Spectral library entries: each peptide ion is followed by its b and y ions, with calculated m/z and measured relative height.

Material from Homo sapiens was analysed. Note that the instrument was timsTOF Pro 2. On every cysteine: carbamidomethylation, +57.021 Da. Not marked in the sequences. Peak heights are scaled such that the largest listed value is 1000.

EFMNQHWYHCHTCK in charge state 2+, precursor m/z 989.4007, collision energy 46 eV
842.340 : 1000 = y6
973.398 : 822 = b7
1328.541 : 822 = y9
705.281 : 729 = y5
522.202 : 664 = b4
1005.403 : 580 = y7
1191.482 : 561 = y8

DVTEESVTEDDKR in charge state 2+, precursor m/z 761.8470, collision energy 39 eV
763.358 : 1000 = y6
533.268 : 601 = y4
316.150 : 582 = b3
949.458 : 450 = y8
1078.501 : 444 = y9
662.310 : 431 = y5
445.193 : 375 = b4
215.103 : 322 = b2
574.235 : 311 = b5
303.214 : 271 = y2
661.268 : 213 = b6
418.241 : 205 = y3
760.336 : 190 = b7
1207.544 : 190 = y10
1308.591 : 139 = y11
862.427 : 122 = y7
1220.480 : 94 = b11
861.384 : 83 = b8
1348.575 : 41 = b12

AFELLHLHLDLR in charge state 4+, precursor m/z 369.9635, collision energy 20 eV
288.203 : 1000 = y2
629.867 : 910 = y10^2
508.804 : 831 = y8^2
452.262 : 647 = y7^2
653.373 : 577 = y5
565.346 : 571 = y9^2
766.457 : 549 = y6
327.190 : 497 = y5^2
516.314 : 489 = y4
403.230 : 486 = y3
348.155 : 385 = b3
383.732 : 350 = y6^2
903.516 : 350 = y7
1016.600 : 292 = y8
711.382 : 260 = b6
595.322 : 197 = b10^2

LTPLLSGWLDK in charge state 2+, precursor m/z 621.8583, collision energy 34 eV
262.140 : 1000 = y2
425.276 : 856 = b4
705.357 : 788 = y6
1028.578 : 719 = y9
818.441 : 706 = y7
931.525 : 650 = y8
1129.625 : 556 = y10
618.325 : 475 = y5
375.224 : 469 = y3
561.303 : 438 = y4

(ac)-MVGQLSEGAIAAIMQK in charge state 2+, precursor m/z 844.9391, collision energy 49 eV
458.207 : 1000 = b4
571.291 : 483 = b5
590.333 : 413 = y5
661.370 : 362 = y6
1231.672 : 311 = y12
915.424 : 287 = b9
844.387 : 256 = b8
273.127 : 247 = b2
275.171 : 238 = y2
519.296 : 230 = y4
774.454 : 230 = y7
1118.587 : 208 = y11
330.148 : 199 = b3
902.513 : 194 = y9
658.323 : 188 = b6
845.491 : 102 = y8
406.212 : 97 = y3
1031.555 : 88 = y10

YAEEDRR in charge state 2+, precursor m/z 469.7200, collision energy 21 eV
764.321 : 1000 = b6
364.150 : 713 = b3
575.290 : 636 = y4
446.247 : 587 = y3
493.193 : 587 = b4
775.369 : 500 = y6
235.108 : 471 = b2
608.220 : 466 = b5
331.220 : 155 = y2

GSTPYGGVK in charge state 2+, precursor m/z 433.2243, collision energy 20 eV
620.340 : 1000 = y6
523.287 : 395 = y5
360.224 : 393 = y4
721.388 : 348 = y7
303.203 : 227 = y3
620.267 : 200 = b7